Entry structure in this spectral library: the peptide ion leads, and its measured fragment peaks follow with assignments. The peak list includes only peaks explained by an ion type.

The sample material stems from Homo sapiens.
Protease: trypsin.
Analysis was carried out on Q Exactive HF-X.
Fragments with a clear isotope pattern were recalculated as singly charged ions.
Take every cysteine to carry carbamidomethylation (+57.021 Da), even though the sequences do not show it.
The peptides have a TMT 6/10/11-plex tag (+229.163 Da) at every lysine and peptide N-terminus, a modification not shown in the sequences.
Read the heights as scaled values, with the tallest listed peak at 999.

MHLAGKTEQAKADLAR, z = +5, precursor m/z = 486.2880
> 101.071,78 [imm Q]
> 102.055,48 [imm E]
> 104.053,88 [imm M]
> 110.071,512 [imm H]
> 112.087,46 [imm R-17]
> 158.093,89 [y1-17]
> 175.119,368 [y1]
> 230.171,699 [whole tag]
> 249.639,191 [b2^2+]
> 333.217,168 [a1]
> 359.241,309 [y3]
> 361.211,494 [b1]
> 415.288,42 [int GK]
> 470.276,207 [a2]
> 498.270,999 [b2]
> 545.305,54 [y5]
> 611.355,99 [b3]
> 1096.673,61 [b6]
> 1101.661,87 [y8]
> 1230.703,50 [y9]
> 1331.753,56 [y10]
> 1746.032,326 [y12]
> 1817.069,647 [y13]
> 1930.154,90 [y14]
Match probability: 0.99

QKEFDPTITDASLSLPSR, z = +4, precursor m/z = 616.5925
> 112.087,14 [imm R-17]
> 120.081,34 [imm F]
> 158.093,16 [y1-17]
> 159.077,18 [int AS]
> 173.129,55 [int SL-28]
> 175.119,88 [y1]
> 185.092,21 [int PS]
> 201.124,26 [int SL]
> 217.082,47 [int TD]
> 230.171,134 [whole tag]
> 245.125,22 [y2-17]
> 342.178,124 [y3-17]
> 359.204,151 [y3]
> 472.289,66 [y4]
> 559.321,263 [y5]
> 672.405,68 [y6]
> 715.487,19 [b2]
> 759.438,54 [y7]
> 816.535,16 [a3]
> 830.475,52 [y8]
> 844.530,78 [b3]
> 945.503,26 [y9]
> 963.605,16 [a4]
> 991.599,52 [b4]
> 1046.550,28 [y10]
> 1088.617,29 [b5-18]
> 1106.627,999 [b5]
> 1203.680,71 [b6]
> 1276.733,86 [a7]
> 1286.717,265 [b7-18]
> 1304.728,336 [b7]
> 1389.816,27 [a8]
> 1399.803,27 [b8-18]
> 1417.812,61 [b8]
> 1500.854,19 [b9-18]
> 1615.876,15 [b10-18]
> 1633.888,98 [b10]
> 1773.944,20 [b12-18]
Match probability: 0.99

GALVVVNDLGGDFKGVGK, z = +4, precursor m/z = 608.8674
> 120.081,70 [imm F]
> 171.150,39 [int VV-28]
> 199.145,31 [int VV]
> 202.083,27 [int ND-28]
> 214.119,59 [int VN]
> 230.078,98 [int ND]
> 230.171,281 [whole tag]
> 287.193,20 [b1]
> 329.147,119 [int VND]
> 330.235,29 [a2]
> 343.162,27 [int NDL]
> 358.230,127 [b2]
> 376.277,78 [y1]
> 428.216,21 [int VVND]
> 433.298,215 [y2]
> 443.319,62 [a3]
> 471.314,481 [b3]
> 532.367,27 [y3]
> 542.388,85 [a4]
> 570.383,999 [b4]
> 589.389,153 [y4]
> 641.457,46 [a5]
> 669.452,767 [b5]
> 768.521,110 [b6]
> 946.647,96 [y5]
> 997.591,151 [b8]
> 1093.716,364 [y6]
> 1208.744,68 [y7]
> 1265.766,166 [y8]
> 1304.778,17 [y9-18]
> 1322.787,772 [y9]
> 1435.871,223 [y10]
> 1550.899,105 [y11]
> 1647.922,46 [y12-17]
> 1664.942,144 [y12]
> 1746.985,15 [y13-17]
Match probability: 0.99

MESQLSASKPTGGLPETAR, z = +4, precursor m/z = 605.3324
> 101.071,145 [imm Q]
> 175.119,202 [y1]
> 230.171,999 [whole tag]
> 347.204,108 [y3]
> 361.212,87 [b1]
> 476.249,78 [y4]
> 490.254,236 [b2]
> 559.276,120 [b3-18]
> 573.300,307 [y5]
> 577.286,185 [b3]
> 677.352,124 [a4]
> 687.335,106 [b4-18]
> 705.346,486 [b4]
> 901.477,70 [y9]
> 998.529,318 [y10]
> 1420.787,65 [b9]
> 1442.824,161 [y12]
> 1513.859,164 [y13]
> 1600.891,255 [y14]
Match probability: 0.99

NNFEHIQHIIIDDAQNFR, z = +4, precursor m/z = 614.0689
> 101.071,74 [imm Q]
> 102.055,53 [imm E]
> 110.072,942 [imm H]
> 112.087,25 [imm R-17]
> 120.081,296 [imm F]
> 158.093,59 [y1-17]
> 175.119,184 [y1]
> 199.181,68 [int II-28]
> 200.104,37 [int AQ]
> 223.156,62 [int HI-28]
> 227.176,23 [int II]
> 230.171,236 [whole tag]
> 231.062,30 [int DD]
> 238.131,32 [int QH-28]
> 251.151,50 [int HI]
> 266.126,37 [int QH]
> 302.099,26 [int DDA]
> 305.162,43 [y2-17]
> 322.188,66 [y2]
> 344.147,33 [int IDD]
> 344.214,28 [b1]
> 379.210,73 [int HIQ]
> 419.205,57 [y3-17]
> 458.257,116 [b2]
> 547.263,56 [y4-17]
> 564.291,113 [y4]
> 577.330,36 [a3]
> 605.326,70 [b3]
> 618.300,30 [y5-17]
> 635.328,309 [y5]
> 706.371,44 [a4]
> 734.370,302 [b4]
> 750.355,216 [y6]
> 843.434,115 [a5]
> 865.383,258 [y7]
> 871.427,999 [b5]
> 956.516,59 [a6]
> 978.467,215 [y8]
> 984.513,427 [b6]
> 1084.576,98 [a7]
> 1091.551,80 [y9]
> 1112.572,967 [b7]
> 1221.636,620 [a8]
> 1232.611,43 [b8-17]
> 1249.631,573 [b8]
> 1334.720,113 [a9]
> 1362.715,98 [b9]
Match probability: 0.99

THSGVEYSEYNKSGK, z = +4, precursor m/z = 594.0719
> 102.055,69 [imm E]
> 110.071,180 [imm H]
> 136.076,369 [imm Y]
> 230.171,655 [whole tag]
> 234.643,185 [b2^2+]
> 331.219,130 [b1]
> 376.277,143 [y1]
> 433.298,129 [y2]
> 440.283,61 [a2]
> 468.278,232 [b2]
> 520.331,224 [y3]
> 527.315,124 [a3]
> 537.300,191 [b3-18]
> 555.310,361 [b3]
> 612.332,999 [b4]
> 633.368,48 [y7-18^2+]
> 683.406,724 [a5]
> 711.401,344 [b5]
> 812.449,103 [a6]
> 822.433,45 [b6-18]
> 840.444,514 [b6]
> 877.589,153 [y4]
> 991.633,301 [y5]
> 1003.508,53 [b7]
> 1072.528,53 [b8-18]
> 1154.697,456 [y6]
> 1283.740,205 [y7]
> 1352.753,54 [y8-18]
> 1370.772,547 [y8]
> 1515.821,53 [y9-18]
> 1533.837,328 [y9]
> 1644.869,104 [y10-18]
> 1662.879,186 [y10]
Match probability: 0.99